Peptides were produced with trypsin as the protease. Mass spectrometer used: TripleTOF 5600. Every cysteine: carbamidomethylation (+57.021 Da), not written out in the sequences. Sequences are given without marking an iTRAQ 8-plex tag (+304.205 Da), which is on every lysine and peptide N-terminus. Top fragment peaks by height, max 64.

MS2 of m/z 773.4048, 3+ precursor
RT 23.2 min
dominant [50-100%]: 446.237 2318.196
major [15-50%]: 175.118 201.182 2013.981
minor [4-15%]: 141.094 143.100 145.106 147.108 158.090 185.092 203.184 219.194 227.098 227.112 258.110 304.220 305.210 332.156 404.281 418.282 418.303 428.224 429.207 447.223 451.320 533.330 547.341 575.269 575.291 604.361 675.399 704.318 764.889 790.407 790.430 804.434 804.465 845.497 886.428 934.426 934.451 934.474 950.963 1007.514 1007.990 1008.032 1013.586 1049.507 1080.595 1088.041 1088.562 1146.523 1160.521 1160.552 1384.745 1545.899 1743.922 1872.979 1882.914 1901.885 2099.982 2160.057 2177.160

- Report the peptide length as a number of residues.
  The peptide has 17 residues.

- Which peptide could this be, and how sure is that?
  1) LEQDIVRPEMVEEPSSR (prob. 0.90)

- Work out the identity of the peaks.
  175.118 is y1, 446.237 is y4, 575.269 is y5, 704.318 is y6, 934.426 is y8, 1160.521 is y10, 764.889 is y13++, 886.428 is y15++, 950.963 is y16++, 418.303 is b1, 547.341 is b2, 675.399 is b3, 790.430 is b4, 1743.922 is b12, 1872.979 is b13, 158.090 is y1-NH3, 332.156 is y3-NH3, 428.224 is y4-H2O, 429.207 is y4-NH3, 1882.914 is y16-H2O, 2318.196 is precursor, 305.210 is tag ion

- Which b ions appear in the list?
  b1, b2, b3, b4, b12 and b13.